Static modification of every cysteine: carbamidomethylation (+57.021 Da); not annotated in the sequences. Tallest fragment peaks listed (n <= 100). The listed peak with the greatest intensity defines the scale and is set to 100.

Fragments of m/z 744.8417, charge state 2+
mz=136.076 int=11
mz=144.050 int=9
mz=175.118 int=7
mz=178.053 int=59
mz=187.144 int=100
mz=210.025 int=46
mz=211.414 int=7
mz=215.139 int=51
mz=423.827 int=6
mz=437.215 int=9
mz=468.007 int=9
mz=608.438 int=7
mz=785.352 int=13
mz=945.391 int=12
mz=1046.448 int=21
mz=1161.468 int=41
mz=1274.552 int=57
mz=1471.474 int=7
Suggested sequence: TILDTCGQYFDR, 99%
Theoretical neutral mass: 1487.6715 Da
Precursor error: -1.8 ppm
Backbone bonds with an ion: 7 of 11
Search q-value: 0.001
Taxon: Homo sapiens
Precursor neutral mass: 1487.669 Da
Order taken from the database: T1-I2, G7-Y9, F10-D11
Peak labels:
- 136.076: Y immonium
- 175.118: y1
- 187.144: a2
- 215.139: b2
- 437.215: y3
- 785.352: y6
- 945.391: y7
- 1046.448: y8
- 1161.468: y9
- 1274.552: y10

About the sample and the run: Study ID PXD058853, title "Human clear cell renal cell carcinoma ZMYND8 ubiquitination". Taxonomy: Homo sapiens. Recorded for this sample: strain: HEK293T; material: cell lysate immunoprecipitate; genotype: overexpression of tagged ZMYND8, ubiquitin and SPOP. The enzyme used for digestion was trypsin. Acquisition instrument: LTQ Orbitrap Elite. Fragment peaks have been charge-reduced to 1+ wherever their charge could be determined.